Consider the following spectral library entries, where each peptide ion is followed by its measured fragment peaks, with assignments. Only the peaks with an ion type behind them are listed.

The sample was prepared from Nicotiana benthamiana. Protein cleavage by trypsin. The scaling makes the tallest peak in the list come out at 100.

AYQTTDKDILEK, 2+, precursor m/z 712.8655
276.152 2 y2
586.809 13 y10-18(2+)
595.821 5 y10(2+)
617.357 4 y5
668.837 3 y11-17(2+)
704.342 5 prec-17(2+)
923.398 3 b8
961.531 4 y8
1036.491 2 b9
1045.550 3 y9-17
1062.572 8 y9
1149.579 4 b10
1172.613 6 y10-18
1424.725 100 prec
Conf.: 99%

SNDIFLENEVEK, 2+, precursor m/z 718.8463
317.105 29 b3
358.193 6 y3-17
402.196 11 a4
413.164 4 b4-17
430.190 14 b4
559.240 19 b5-18
577.266 6 b5
601.273 8 y5-17
709.833 2 prec-18(2+)
747.348 53 y6
860.433 72 y7
989.483 6 y8-18
1007.504 100 y8
1062.478 3 b9
1235.609 16 y10
Conf.: 99%

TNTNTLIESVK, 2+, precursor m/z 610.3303
333.210 14 y3
462.260 28 y4
575.342 89 y5
601.324 22 prec-18(2+)
627.314 17 b6-18
688.425 61 y6
789.472 72 y7
903.515 18 y8
1004.562 100 y9
Conf.: 99%

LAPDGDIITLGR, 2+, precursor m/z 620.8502
520.282 2 y10-17(2+)
559.355 9 y5
564.305 4 y11(2+)
672.441 2 y6
682.341 2 b7
844.484 6 y8
959.506 9 y9
1056.571 100 y10
Conf.: 99%

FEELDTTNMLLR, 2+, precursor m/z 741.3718
249.121 51 a2
277.118 12 b2
288.200 6 y2
317.144 12 internal TTN
406.167 15 b3
501.232 8 b4-18
532.323 10 y4
594.811 14 y10-17(2+)
603.317 17 y10(2+)
629.342 3 y5-17
634.275 10 b5
646.368 14 y5
658.821 8 y11-18(2+)
735.309 9 b6
747.417 60 y6
830.464 12 y7-18
848.468 19 y7
945.490 7 y8-18
963.490 100 y8
1059.541 3 y9-17
1076.571 27 y9
1176.523 10 b10-18
1205.625 16 y10
1206.627 20 y10 M+1
1334.644 4 y11
Conf.: 99%